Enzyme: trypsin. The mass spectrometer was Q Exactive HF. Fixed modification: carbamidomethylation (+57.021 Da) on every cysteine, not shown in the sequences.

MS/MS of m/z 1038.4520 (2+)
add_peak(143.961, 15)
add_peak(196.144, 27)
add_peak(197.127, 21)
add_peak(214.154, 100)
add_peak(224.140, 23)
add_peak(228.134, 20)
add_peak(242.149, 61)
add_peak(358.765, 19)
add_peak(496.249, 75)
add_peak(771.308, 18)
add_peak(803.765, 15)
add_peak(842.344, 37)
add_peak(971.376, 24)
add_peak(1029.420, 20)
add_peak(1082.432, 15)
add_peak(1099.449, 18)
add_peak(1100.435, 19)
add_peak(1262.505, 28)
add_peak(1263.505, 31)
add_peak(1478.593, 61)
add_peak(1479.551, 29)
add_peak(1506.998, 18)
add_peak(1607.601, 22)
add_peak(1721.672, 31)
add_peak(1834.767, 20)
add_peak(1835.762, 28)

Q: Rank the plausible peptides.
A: QILNESEYQEACDTYGR - firm, 99%

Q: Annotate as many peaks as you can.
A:
214.154	a2
224.140	b2-H2O
228.134	int(LN)
242.149	b2
496.249	y4
771.308	y6
842.344	y7
971.376	y8
1082.432	y9-NH3
1099.449	y9
1262.505	y10
1263.505	y10 13C
1478.593	y12
1607.601	y13
1721.672	y14
1834.767	y15
1835.762	y15 13C